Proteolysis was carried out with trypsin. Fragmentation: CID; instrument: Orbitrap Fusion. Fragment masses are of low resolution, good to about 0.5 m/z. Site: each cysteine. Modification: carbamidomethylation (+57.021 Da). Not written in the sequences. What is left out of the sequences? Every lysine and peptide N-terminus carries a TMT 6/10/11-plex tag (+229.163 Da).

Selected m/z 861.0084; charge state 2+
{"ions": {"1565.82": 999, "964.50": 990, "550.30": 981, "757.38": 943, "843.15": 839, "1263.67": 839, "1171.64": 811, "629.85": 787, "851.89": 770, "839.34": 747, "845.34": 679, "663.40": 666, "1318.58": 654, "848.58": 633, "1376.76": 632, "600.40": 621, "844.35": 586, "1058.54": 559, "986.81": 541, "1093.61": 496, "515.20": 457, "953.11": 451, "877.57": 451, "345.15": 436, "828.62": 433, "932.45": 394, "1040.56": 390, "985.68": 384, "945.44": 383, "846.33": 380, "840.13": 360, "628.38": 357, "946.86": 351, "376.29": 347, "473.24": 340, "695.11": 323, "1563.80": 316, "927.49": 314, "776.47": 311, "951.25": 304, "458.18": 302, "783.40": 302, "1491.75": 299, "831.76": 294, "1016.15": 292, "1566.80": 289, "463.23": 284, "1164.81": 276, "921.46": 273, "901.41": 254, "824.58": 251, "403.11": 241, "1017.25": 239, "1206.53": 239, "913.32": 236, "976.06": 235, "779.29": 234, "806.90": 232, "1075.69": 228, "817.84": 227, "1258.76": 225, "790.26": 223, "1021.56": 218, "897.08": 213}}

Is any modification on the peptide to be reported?
No modifications to list.

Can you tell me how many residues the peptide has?
Its length is 12 residues.

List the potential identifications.
DLGLESTLISSK (prob. 0.99)

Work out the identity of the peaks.
345.15 b(1)+, 376.29 y(1)+, 458.18 b(2)+, 463.23 y(2)+, 515.20 b(3)+, 550.30 y(3)+, 628.38 b(4)+, 663.40 y(4)+, 757.38 b(5)+, 776.47 y(5)+, 851.89 parent-H2O++, 877.57 y(6)+, 927.49 b(7)-H2O+, 945.44 b(7)+, 964.50 y(7)+, 1040.56 b(8)-H2O+, 1058.54 b(8)+, 1093.61 y(8)+, 1171.64 b(9)+, 1206.53 y(9)+, 1258.76 b(10)+, 1263.67 y(10)+, 1376.76 y(11)+

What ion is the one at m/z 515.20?
m/z 515.20 = b(3)+; the first 3 residues (DLG), charge 1+.

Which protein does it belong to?
Rho guanine nucleotide exchange factor 12 (ARHGEF12, Q9NZN5), residues 1180 to 1191.